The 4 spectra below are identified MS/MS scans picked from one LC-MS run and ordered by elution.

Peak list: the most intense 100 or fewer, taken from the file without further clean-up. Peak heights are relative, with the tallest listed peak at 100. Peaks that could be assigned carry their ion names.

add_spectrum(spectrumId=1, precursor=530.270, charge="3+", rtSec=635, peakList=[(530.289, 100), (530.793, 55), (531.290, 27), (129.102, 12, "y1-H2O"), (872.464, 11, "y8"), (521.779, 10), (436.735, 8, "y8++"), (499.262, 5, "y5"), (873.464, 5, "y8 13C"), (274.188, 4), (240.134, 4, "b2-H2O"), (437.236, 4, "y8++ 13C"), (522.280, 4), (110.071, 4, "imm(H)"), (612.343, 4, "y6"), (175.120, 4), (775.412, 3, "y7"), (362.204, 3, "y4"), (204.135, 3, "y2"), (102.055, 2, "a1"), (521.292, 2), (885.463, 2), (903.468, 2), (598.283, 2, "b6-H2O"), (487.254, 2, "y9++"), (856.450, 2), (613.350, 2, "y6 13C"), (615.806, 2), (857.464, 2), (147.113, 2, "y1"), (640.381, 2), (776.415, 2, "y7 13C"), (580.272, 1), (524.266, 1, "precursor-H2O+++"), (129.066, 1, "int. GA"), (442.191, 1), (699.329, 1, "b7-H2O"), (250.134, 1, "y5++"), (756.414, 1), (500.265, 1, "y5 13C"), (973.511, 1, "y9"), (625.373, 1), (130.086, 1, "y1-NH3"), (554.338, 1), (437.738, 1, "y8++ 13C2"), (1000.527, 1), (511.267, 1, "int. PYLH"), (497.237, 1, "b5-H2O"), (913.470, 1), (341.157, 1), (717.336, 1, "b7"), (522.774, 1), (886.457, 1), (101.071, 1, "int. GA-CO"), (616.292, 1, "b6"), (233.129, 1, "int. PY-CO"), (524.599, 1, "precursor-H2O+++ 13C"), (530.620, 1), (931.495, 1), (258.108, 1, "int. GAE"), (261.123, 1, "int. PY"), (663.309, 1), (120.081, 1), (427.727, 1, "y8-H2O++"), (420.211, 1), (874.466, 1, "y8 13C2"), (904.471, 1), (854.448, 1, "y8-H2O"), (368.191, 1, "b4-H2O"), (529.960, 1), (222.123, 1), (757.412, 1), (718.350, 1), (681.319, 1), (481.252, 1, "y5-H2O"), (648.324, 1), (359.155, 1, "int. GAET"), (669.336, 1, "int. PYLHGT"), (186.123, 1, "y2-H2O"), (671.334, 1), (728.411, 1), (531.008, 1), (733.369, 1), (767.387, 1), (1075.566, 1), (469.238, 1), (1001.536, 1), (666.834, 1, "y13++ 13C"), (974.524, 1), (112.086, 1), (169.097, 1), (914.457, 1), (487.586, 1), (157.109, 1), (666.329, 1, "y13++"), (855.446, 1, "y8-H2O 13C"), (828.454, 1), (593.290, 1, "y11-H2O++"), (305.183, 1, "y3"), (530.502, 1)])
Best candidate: EKGAETTPYLHGTGK, probability 99%
Molecular formula: C69H109N19O24 | Monoisotopic mass: 1587.7893 Da | Share of listed intensity explained: 30% | Protein: MazG family protein (Amuc_0571, B2UPD1) | Position in protein: 133-147
Further peaks fit a co-eluting peptide: RAVQVAMER, 2+, precursor 530.29. Ions: y1 175.120, b5 554.338, y6 733.369, b7 756.414, b8 885.463, y8 903.468

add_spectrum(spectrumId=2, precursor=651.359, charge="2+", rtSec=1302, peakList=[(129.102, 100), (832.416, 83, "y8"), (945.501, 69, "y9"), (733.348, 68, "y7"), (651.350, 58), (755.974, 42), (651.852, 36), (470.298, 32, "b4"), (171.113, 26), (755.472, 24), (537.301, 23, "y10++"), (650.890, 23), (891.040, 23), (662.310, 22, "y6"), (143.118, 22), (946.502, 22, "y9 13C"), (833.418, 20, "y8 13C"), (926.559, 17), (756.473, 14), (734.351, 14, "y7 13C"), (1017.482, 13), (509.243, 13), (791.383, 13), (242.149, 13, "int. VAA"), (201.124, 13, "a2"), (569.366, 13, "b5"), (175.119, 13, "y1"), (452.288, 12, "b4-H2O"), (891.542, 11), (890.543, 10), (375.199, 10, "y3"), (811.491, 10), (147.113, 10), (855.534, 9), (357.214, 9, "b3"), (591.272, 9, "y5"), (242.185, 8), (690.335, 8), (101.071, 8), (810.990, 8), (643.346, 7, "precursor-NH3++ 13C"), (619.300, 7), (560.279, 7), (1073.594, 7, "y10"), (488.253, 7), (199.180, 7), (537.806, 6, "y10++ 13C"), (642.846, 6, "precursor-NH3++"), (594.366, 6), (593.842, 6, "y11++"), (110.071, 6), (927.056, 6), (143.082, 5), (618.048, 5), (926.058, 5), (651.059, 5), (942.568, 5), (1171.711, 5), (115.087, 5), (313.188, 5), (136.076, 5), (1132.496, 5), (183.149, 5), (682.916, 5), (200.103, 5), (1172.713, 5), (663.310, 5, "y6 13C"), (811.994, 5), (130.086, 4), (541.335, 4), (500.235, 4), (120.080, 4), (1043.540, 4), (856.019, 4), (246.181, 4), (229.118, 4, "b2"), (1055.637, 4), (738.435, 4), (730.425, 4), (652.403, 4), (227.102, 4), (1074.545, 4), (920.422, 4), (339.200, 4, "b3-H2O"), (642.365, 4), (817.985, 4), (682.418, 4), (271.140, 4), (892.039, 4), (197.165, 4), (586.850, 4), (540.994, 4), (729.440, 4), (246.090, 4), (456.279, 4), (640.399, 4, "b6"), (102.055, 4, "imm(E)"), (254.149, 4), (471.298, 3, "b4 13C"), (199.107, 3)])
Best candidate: DLKLVAATDAER, probability 99%
Molecular formula: C55H96N16O20 | Monoisotopic mass: 1300.6987 Da | Share of listed intensity explained: 40% | Protein: Uncharacterized protein (Amuc_1473, B2UL22) | Position in protein: 300-311
Further peaks fit a co-eluting peptide: GIDPETAMAGANR, 2+, precursor 651.81. Ions: b2 171.113, y6 619.300, y7 690.335, y8 791.383, y9 920.422, y10 1017.482

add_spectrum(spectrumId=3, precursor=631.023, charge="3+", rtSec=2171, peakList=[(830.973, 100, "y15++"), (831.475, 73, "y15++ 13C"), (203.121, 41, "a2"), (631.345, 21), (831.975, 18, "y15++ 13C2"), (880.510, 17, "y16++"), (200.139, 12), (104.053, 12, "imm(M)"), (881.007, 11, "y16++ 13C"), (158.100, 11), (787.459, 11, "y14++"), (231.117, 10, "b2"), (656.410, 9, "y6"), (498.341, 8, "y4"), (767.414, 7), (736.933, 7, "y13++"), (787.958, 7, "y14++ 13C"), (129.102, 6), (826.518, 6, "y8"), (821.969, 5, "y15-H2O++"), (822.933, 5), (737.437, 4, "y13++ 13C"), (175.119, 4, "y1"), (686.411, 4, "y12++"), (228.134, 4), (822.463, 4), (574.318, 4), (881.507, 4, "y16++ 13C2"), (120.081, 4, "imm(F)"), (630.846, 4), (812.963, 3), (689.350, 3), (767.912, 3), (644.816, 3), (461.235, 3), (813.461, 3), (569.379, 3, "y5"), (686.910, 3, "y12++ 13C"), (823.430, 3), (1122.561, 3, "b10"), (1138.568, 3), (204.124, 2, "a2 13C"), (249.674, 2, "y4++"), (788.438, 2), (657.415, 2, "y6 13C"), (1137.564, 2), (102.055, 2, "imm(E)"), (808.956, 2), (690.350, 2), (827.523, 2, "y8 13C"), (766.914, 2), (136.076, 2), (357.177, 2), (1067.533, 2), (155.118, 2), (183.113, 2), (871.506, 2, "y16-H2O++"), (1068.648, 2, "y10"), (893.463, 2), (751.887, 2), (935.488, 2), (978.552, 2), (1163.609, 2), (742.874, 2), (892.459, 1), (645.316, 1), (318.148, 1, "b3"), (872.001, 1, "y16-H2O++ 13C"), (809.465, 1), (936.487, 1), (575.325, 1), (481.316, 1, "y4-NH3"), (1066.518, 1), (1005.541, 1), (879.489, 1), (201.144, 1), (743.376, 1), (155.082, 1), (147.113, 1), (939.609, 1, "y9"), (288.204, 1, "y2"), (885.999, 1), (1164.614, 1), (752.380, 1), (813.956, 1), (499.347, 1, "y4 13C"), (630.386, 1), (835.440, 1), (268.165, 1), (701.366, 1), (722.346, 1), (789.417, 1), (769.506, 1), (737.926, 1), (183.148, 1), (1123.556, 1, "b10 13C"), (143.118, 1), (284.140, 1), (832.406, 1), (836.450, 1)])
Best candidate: MVSTTFRELGLSAPILR, probability 99%
Molecular formula: C84H143N23O24S | Monoisotopic mass: 1890.0397 Da | Share of listed intensity explained: 69% | Protein: DEAD-box ATP-dependent RNA helicase RhpA (Amuc_0015, B2UL73) | Position in protein: 1-17

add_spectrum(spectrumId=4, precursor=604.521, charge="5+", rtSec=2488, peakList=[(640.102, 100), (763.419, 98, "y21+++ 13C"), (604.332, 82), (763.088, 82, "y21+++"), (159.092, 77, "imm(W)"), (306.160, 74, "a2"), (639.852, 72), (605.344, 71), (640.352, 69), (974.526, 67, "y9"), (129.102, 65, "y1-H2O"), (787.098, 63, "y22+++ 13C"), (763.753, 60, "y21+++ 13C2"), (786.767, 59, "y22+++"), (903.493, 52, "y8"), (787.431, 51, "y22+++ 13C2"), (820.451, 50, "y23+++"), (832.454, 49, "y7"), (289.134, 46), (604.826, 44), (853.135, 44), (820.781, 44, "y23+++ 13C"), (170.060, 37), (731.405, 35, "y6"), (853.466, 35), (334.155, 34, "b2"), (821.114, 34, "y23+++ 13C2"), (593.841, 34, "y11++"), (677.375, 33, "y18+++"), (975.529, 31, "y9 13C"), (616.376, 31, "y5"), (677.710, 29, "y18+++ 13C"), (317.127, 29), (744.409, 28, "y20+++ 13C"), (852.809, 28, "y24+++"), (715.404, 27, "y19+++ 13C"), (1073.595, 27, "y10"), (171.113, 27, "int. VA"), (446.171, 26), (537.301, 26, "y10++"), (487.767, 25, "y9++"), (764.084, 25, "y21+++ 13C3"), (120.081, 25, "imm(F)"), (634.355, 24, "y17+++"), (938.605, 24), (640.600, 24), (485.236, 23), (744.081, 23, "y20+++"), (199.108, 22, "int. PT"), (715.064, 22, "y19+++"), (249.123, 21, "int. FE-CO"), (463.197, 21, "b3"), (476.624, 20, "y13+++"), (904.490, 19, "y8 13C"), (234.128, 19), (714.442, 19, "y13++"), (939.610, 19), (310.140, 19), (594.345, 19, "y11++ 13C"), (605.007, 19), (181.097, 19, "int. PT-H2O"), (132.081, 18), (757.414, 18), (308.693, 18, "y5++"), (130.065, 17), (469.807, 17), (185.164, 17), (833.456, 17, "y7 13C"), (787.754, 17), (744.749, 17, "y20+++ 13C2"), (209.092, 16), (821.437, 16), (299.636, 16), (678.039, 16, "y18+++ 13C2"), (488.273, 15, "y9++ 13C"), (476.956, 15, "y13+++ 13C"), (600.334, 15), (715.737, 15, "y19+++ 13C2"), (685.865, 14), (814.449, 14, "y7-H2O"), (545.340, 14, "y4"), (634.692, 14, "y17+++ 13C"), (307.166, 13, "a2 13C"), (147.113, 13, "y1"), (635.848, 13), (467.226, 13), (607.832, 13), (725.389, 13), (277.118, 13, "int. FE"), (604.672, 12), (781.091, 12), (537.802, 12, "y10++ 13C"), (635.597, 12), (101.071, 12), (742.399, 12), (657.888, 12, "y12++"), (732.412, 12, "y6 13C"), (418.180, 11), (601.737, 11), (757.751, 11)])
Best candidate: WFEPTAGSLEAMRDLKLVAATDAERLK, probability 99%
Molecular formula: C134H216N36O41S | Monoisotopic mass: 3017.5644 Da | Share of listed intensity explained: 62% | Protein: Uncharacterized protein (Amuc_1473, B2UL22) | Position in protein: 287-313

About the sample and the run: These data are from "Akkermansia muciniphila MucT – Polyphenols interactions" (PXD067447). Material from Akkermansia muciniphila ATCC BAA-835 was analysed. The study examines how the gut bacterium Akkermansia muciniphila MucT adapts at the proteome level to dietary proanthocyanidins, with attention to iron acquisition and xenosiderophore uptake. Cultures were grown in basal medium with cranberry PACs, grape skin PACs, urolithin A or a vehicle control, in triplicate, and harvested after 12 and 21 hours. Enzymatic digestion was performed using trypsin. The fragmentation method was HCD, and the measurements were made on Orbitrap Exploris 480.